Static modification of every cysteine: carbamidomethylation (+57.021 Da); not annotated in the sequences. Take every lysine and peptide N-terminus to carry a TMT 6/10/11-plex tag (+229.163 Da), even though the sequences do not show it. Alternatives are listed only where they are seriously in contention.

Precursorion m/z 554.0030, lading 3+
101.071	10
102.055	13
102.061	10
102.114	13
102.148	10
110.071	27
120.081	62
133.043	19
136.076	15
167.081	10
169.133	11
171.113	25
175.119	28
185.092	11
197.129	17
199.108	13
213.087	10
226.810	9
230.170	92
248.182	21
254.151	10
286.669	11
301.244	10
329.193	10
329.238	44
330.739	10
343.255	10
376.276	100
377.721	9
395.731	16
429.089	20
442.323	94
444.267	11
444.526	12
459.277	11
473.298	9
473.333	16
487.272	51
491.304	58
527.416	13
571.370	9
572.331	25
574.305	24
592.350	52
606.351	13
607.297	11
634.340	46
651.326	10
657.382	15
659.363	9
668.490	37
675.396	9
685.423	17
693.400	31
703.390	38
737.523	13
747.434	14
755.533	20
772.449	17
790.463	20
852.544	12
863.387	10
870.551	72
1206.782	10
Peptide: VLLISDPTTDK
Match probability: 99%
Mods: only the fixed ones | Elemental formula: C69[13C]8H132N14[15N]2O23 | Matched intensity: 53% | From protein: Insulin-degrading enzyme (Ide, P35559) | Location: 75-85 | Taxon: Rattus norvegicus | Stretches of unproven order: none
Peak identities: {"y1": 376.276, "y2": 491.304, "y3": 592.350, "y4": 693.400, "y5": 790.463, "y5^2+": 395.731, "b1": 329.238, "b2": 442.323, "b4": 668.490, "b5": 755.533, "b6": 870.551, "y2-H2O": 473.298, "y4-H2O": 675.396, "y5-H2O": 772.449, "y10-H2O^2+": 657.382, "b5-H2O": 737.523, "b6-H2O": 852.544, "a1": 301.244, "a3": 527.416, "int. PT-CO": 171.113, "int. DP-CO": 185.092, "int. PT": 199.108, "int. DP": 213.087, "whole tag": 230.170}

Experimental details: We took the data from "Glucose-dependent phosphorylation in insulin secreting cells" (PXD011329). The sample originates from Rattus norvegicus. Experimental condition: strain: INS-1E; material: cell lysate; medium: Krebs-Ringer bicarbonate HEPES buffer; multiplexed conditions: high glucose 16.7 mM and low glucose 2.5 mM at 5, 30 and 60 min. Enzymatic digestion was performed using trypsin. What were the spectra measured on? LTQ Orbitrap Elite.